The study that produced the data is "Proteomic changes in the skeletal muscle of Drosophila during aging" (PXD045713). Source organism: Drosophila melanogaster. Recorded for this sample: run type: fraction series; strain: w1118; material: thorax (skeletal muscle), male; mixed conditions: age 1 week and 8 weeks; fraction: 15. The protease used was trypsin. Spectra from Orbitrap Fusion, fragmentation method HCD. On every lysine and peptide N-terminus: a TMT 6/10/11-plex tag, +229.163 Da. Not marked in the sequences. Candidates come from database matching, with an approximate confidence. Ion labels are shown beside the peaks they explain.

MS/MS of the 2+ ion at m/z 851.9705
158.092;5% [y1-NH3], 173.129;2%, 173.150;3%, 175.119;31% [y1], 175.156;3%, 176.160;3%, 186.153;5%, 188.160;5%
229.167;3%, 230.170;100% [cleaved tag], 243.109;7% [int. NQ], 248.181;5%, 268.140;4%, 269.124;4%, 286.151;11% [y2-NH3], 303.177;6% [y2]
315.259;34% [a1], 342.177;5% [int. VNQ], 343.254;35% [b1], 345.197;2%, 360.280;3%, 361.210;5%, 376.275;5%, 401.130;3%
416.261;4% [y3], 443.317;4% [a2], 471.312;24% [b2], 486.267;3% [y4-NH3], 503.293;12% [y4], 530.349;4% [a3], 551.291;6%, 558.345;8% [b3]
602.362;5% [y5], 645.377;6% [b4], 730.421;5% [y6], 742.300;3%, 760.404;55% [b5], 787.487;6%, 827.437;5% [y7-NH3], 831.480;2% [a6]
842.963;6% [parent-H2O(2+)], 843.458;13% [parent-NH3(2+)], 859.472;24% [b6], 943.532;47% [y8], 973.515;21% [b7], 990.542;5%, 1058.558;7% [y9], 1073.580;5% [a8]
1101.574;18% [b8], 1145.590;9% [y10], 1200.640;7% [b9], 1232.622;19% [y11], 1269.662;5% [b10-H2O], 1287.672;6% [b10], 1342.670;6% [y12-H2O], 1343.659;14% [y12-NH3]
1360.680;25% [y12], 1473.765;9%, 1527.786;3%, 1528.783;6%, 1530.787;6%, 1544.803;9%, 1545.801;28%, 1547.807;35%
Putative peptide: IQSSDVNQVSIQR
Conf.: 99%
Mods: only the fixed ones; Molecular formula: C68[13C]4H124N21[15N]O25; Backbone bonds with an ion: 12 of 12; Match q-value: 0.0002; Organism: Drosophila melanogaster; Order taken from the database: none